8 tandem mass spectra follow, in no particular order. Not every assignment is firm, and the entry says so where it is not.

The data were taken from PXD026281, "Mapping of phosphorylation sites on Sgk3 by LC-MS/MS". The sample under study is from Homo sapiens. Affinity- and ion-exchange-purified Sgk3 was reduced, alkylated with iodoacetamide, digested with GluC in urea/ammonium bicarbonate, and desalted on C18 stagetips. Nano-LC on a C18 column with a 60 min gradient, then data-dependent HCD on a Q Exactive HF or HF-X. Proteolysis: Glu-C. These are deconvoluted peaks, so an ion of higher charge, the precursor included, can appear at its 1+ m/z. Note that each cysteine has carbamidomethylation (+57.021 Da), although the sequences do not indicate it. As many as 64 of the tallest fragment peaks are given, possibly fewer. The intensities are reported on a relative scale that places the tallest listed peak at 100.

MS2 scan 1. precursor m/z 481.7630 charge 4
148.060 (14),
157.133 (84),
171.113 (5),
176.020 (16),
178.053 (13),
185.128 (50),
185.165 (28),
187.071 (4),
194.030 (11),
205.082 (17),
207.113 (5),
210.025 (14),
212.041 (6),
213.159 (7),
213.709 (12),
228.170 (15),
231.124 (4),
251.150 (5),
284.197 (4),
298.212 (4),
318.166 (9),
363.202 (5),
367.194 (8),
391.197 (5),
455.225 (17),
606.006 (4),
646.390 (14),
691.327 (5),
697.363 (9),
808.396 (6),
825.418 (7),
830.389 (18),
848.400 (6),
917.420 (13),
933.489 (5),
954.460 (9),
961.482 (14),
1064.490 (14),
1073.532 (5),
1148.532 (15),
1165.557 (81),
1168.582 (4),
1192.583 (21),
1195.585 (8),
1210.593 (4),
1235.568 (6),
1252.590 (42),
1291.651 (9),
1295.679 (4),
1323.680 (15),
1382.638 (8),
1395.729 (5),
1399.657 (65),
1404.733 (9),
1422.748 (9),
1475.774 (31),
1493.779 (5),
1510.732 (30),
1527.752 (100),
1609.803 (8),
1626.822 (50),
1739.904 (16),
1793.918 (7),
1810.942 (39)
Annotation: 1527.752 = y13; 157.133 = a2; 1165.557 = y10; 1399.657 = y12; 185.128 = b2; 1626.822 = y14; 1252.590 = y11; 1810.942 = y16; 1510.732 = y13-17; 185.165 = IV-28 internal; 455.225 = y4; 205.082 = y2; 1739.904 = y15; 228.170 = VK internal; 1148.532 = y10-17; 148.060 = y1; 697.363 = y6; 954.460 = y8; 318.166 = y3; 1382.638 = y12-17; 1609.803 = y14-17; 1793.918 = y16-17; 213.159 = IV internal; 825.418 = y7; 1235.568 = y11-17; 808.396 = y7-17; 251.150 = HI internal; 171.113 = IG internal; 363.202 = KFS internal; 691.327 = y12-18^2+; 187.071 = y2-18; 298.212 = b3; 284.197 = AIV internal
Rank 1: LAIVKFSPNEQNKHIGE
Confidence: high
Precursor mass error: +0.8 ppm; Species: Staphylococcus aureus; Termini: one end was not made by the enzyme; Residues the ladder does not order: P8-N9, N12-K13

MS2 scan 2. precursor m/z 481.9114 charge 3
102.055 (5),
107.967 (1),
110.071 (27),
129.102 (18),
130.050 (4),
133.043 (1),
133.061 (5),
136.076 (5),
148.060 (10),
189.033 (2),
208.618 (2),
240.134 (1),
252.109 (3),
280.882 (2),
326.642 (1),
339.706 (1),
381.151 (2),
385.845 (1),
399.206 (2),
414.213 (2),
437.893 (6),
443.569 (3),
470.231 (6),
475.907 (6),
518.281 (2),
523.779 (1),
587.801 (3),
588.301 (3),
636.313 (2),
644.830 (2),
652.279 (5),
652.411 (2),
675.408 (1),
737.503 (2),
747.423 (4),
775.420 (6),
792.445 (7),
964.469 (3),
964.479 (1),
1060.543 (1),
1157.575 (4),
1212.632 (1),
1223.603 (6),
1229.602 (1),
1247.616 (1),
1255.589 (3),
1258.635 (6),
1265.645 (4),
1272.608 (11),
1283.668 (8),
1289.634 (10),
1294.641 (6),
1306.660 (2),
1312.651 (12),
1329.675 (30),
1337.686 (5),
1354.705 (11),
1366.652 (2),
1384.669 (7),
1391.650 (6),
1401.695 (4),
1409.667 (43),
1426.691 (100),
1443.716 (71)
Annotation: 1443.716 = precursor; 110.071 = immonium H; 1289.634 = y10-17; 792.445 = y6; 775.420 = y6-17; 1223.603 = b9-17; 1294.641 = b10-17; 475.907 = precursor-18^3+; 133.061 = y1; 136.076 = immonium Y; 652.279 = b5; 102.055 = immonium E; 588.301 = y9-17^2+; 587.801 = y9-18^2+; 252.109 = b2; 381.151 = b3; 1306.660 = y10; 644.830 = y10-18^2+; 964.479 = b7; 1060.543 = b8-17; 523.779 = y8-17^2+; 326.642 = b5^2+
Rank 1: HNERDRRIYAN
Confidence: high
Precursor mass error: -0.2 ppm; Species: Homo sapiens; Termini: one end was not made by the enzyme; Residues the ladder does not order: R4-D5, I8-A10

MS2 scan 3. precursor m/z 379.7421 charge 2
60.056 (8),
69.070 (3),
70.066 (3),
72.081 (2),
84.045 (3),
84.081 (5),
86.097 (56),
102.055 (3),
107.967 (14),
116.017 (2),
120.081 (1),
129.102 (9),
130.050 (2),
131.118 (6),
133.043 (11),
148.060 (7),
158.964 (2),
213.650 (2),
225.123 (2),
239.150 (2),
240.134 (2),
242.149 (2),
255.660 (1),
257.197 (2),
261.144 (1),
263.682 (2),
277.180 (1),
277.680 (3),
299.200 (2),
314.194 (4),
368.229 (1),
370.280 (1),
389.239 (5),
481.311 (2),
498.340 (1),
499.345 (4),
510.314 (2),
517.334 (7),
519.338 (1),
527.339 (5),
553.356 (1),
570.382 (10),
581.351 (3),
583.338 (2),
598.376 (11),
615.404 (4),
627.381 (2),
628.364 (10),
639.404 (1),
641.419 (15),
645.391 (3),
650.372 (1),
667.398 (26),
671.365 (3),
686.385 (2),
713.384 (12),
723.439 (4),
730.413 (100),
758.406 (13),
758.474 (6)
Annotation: 86.097 = immonium L/I; 628.364 = y6-17; 517.334 = y4; 758.474 = precursor; 84.081 = immonium K-17; 389.239 = y3; 314.194 = b6^2+; 645.391 = y6; 102.055 = immonium E; 84.045 = immonium E-18; 242.149 = b3; 481.311 = b5-17; 627.381 = b6; 261.144 = y2; 498.340 = b5
Rank 1: LAGKKEI
Confidence: very low
Next best: KKIGALE, very low
More than one sequence is compatible with the scan.

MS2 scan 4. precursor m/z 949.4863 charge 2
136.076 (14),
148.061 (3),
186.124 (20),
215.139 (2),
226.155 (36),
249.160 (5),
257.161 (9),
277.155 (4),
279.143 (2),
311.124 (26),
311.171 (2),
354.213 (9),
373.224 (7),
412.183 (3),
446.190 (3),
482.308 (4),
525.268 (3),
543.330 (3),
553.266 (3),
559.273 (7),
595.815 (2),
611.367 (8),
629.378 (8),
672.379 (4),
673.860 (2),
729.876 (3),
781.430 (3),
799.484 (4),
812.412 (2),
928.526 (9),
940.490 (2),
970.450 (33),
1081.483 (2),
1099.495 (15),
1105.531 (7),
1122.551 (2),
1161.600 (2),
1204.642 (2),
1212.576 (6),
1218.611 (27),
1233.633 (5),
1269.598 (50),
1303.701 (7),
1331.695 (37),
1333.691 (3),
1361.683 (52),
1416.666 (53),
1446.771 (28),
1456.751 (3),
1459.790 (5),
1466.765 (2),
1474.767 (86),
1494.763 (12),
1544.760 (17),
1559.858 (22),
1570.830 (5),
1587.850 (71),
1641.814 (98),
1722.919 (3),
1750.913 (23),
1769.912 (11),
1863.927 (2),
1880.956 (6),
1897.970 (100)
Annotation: 1897.970 = precursor; 1641.814 = y14; 1474.767 = b14; 1587.850 = b15; 1416.666 = y12; 1361.683 = b13; 1269.598 = y11; 226.155 = KP internal; 970.450 = y8; 1446.771 = a14; 311.124 = y2; 1750.913 = b16; 1559.858 = a15; 186.124 = GK internal; 1544.760 = y13; 1099.495 = y9; 136.076 = immonium Y; 1769.912 = y15; 257.161 = b3; 354.213 = b4; 928.526 = b9; 611.367 = b6-18; 629.378 = b6; 373.224 = PKF internal; 1212.576 = y10; 1570.830 = b15-17; 249.160 = IY-28 internal; 799.484 = b8; 482.308 = b5; 277.155 = IY internal; 148.061 = y1; 543.330 = PKFGI internal; 1722.919 = a16; 1333.691 = a13; 412.183 = EPNA internal; 1456.751 = b14-18; 1081.483 = y9-18; 812.412 = y14-18^2+; 940.490 = precursor-18^2+
Rank 1: AGKPKFGIEPNAELIYE + a sodium ion in place of a proton (+21.982 Da) (site open)
Confidence: fairly high
Species: Homo sapiens

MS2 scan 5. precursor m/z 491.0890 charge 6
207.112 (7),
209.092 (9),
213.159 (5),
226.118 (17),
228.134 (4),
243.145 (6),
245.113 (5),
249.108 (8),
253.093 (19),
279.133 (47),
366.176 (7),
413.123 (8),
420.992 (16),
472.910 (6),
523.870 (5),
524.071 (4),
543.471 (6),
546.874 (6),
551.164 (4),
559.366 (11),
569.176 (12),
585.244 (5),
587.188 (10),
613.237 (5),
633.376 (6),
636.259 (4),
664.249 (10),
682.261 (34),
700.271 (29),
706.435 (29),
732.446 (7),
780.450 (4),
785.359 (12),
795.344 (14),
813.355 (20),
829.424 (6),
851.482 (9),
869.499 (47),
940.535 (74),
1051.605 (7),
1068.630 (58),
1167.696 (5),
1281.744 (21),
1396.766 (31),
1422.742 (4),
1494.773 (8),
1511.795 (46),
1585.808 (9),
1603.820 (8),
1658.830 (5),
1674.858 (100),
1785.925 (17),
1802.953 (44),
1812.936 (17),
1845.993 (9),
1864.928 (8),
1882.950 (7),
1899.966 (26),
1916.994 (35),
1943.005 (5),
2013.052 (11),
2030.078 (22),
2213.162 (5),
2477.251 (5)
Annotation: 1674.858 = y14; 940.535 = y8; 1068.630 = y9; 869.499 = y7; 1511.795 = y13; 1802.953 = y15; 1916.994 = y16; 1396.766 = y12; 706.435 = y6; 1899.966 = y16-17; 2030.078 = y17; 1281.744 = y11; 253.093 = DH internal; 1785.925 = y15-17; 559.366 = y5; 2013.052 = y17-17; 1494.773 = y13-17; 413.123 = DHC internal; 1051.605 = y9-17; 366.176 = LDH internal; 829.424 = y14-17^2+; 243.145 = NK internal; 213.159 = b2; 1167.696 = y10; 2213.162 = y19-17; 2477.251 = y21; 228.134 = LN internal
Rank 1: VLDHCSSILNKYDDNVKAYFKRGKA
Confidence: high
Precursor mass error: -0.4 ppm; Species: Homo sapiens; Termini: one end was not made by the enzyme; Residues the ladder does not order: V1-L2, D3-H4, C5-I8, K21-A25

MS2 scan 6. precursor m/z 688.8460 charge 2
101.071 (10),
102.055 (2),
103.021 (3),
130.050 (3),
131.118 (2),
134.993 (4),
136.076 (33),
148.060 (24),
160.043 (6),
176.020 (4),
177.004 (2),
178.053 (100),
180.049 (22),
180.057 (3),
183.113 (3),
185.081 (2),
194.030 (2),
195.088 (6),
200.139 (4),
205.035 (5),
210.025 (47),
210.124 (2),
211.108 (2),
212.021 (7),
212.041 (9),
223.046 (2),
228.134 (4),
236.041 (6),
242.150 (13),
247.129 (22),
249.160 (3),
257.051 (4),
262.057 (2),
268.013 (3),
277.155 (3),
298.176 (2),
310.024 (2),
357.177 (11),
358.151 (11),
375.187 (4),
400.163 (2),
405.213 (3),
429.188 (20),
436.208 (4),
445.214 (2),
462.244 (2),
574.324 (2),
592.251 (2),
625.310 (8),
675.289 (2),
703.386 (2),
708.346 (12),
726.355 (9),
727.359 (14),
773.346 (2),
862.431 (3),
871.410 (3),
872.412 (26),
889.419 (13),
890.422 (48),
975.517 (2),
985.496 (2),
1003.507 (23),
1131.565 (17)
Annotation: 136.076 = immonium Y; 148.060 = y1; 247.129 = y2; 429.188 = b4; 889.419 = b8; 708.346 = b7-18; 358.151 = b3; 357.177 = y3-18; 101.071 = immonium Q; 726.355 = b7; 625.310 = b6; 195.088 = b2; 436.208 = b8-18^2+; 375.187 = y3; 871.410 = b8-18; 130.050 = y1-18; 405.213 = YIQ internal; 574.324 = PVTYI internal; 298.176 = PVT internal; 102.055 = immonium E; 445.214 = b8^2+
Rank 1: GHYAPVTYIQVE
Confidence: high
Precursor mass error: +0.2 ppm; Species: Staphylococcus aureus; Termini: one end was not made by the enzyme; Residues the ladder does not order: G1-H2, P5-V6

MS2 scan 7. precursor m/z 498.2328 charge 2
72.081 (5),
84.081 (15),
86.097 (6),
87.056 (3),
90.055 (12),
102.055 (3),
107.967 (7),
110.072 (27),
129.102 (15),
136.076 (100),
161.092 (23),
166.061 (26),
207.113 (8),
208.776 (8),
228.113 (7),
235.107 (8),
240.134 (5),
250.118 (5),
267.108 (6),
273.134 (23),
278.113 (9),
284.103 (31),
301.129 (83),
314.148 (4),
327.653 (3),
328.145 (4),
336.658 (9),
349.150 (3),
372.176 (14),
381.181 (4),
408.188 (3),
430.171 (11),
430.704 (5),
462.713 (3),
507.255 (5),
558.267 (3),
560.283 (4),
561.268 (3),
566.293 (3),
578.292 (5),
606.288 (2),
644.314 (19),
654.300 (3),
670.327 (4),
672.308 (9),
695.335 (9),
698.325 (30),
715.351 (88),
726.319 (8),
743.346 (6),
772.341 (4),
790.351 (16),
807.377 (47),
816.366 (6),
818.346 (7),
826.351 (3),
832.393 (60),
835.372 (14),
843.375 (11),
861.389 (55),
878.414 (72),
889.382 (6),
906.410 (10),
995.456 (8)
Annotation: 136.076 = immonium Y; 301.129 = b2; 878.414 = a7; 832.393 = y7; 807.377 = a6; 110.072 = immonium H; 273.134 = a2; 161.092 = y2; 644.314 = a5; 84.081 = immonium K-17; 835.372 = b6; 90.055 = y1; 430.171 = b3; 906.410 = b7; 672.308 = b5; 695.335 = y6; 336.658 = b5^2+; 278.113 = NY internal; 235.107 = YA internal; 995.456 = precursor; 207.113 = YA-28 internal; 818.346 = b6-17; 889.382 = b7-17; 267.108 = HE internal; 250.118 = NY-28 internal; 328.145 = b5-17^2+; 654.300 = b5-18; 102.055 = immonium E; 349.150 = NYA internal; 327.653 = b5-18^2+; 408.188 = y7-17^2+; 558.267 = b4; 566.293 = y5; 87.056 = immonium N
Rank 1: YHEKNYAA
Confidence: high
Precursor mass error: +0.2 ppm; Species: Homo sapiens; Termini: one end was not made by the enzyme; Residues the ladder does not order: none

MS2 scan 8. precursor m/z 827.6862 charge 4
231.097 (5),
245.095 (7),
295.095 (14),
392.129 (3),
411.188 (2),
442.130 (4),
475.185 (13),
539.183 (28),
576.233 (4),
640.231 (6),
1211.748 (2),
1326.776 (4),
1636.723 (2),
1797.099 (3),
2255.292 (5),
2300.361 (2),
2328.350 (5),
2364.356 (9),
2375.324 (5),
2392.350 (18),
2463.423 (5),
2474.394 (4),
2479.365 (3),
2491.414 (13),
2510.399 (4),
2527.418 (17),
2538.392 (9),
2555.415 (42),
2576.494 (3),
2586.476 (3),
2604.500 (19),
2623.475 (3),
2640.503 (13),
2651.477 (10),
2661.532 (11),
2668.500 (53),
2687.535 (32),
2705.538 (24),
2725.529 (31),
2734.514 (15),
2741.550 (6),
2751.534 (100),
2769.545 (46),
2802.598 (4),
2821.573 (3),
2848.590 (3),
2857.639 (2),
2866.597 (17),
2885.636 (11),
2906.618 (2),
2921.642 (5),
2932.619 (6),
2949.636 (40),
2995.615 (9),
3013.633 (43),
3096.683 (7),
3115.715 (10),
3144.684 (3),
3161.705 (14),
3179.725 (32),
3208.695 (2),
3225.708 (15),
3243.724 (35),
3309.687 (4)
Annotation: 2751.534 = b23-18; 2668.500 = b22; 2769.545 = b23; 2555.415 = b21; 539.183 = y4; 2705.538 = b23-64; 2604.500 = b22-64; 2392.350 = b20; 2527.418 = a21; 2866.597 = b24; 2491.414 = b21-64; 2640.503 = a22; 2651.477 = b22-17; 2538.392 = b21-17; 2364.356 = a20; 3096.683 = b26-64; 640.231 = y5; 2741.550 = a23; 2328.350 = b20-64; 2375.324 = b20-17; 2255.292 = b19; 442.130 = y3; 1326.776 = b11; 2802.598 = b24-64; 392.129 = PM[Dioxidation]M internal; 1797.099 = b15; 2848.590 = b24-18; 1211.748 = b10
Rank 1: KGAIRLLM[Oxidation]RRDKTLKICANHYITPM[Dioxidation]ME
Confidence: very low
Next best: KGAIRLLM[Oxidation]RRDKTLKICANHYITPMM[Dioxidation]E, very low
The fragments leave the site open.